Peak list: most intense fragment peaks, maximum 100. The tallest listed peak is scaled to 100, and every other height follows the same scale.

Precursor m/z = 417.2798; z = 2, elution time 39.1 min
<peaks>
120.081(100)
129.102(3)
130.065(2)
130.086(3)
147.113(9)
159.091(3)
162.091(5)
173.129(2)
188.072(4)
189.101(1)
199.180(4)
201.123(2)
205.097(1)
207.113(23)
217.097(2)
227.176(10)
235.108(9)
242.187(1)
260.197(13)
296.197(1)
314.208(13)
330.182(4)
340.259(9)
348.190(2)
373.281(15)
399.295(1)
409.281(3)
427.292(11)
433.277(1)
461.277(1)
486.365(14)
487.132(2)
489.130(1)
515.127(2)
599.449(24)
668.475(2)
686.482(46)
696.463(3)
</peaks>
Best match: FSLILLK
Est. probability: 0.99
Runners-up: none found
Modifications: none | Theoretical neutral mass: 832.5422 Da | Precursor mass error: +3.4 ppm | Matched intensity: 92% | Protein match: Uncharacterized protein (Celly_1163, F0RG25) | Protein positions: 120-126 | Species: Cellulophaga lytica | Stretches of unproven order: none
Annotated peaks: 120.08 -> immonium F, 129.10 -> y1-H2O, 130.09 -> y1-NH3, 147.11 -> y1, 173.13 -> int. SL-CO, 199.18 -> int. LI-CO, 201.12 -> int. SL, 207.11 -> a2, 217.10 -> b2-H2O, 227.18 -> int. LI, 235.11 -> b2, 242.19 -> y2-H2O, 260.20 -> y2, 296.20 -> int. SLI-H2O, 314.21 -> int. SLI, 330.18 -> b3-H2O, 340.26 -> int. LIL, 348.19 -> b3, 373.28 -> y3, 427.29 -> int. SLIL, 461.28 -> b4, 486.37 -> y4, 599.45 -> y5, 668.48 -> y6-H2O, 686.48 -> y6

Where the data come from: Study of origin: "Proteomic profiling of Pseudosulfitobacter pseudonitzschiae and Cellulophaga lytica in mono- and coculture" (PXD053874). The study's record names Cellulophaga lytica and Pseudosulfitobacter pseudonitzschiae. Protein cleavage by trypsin. Note that the data were acquired on Orbitrap Exploris 480 with HCD fragmentation.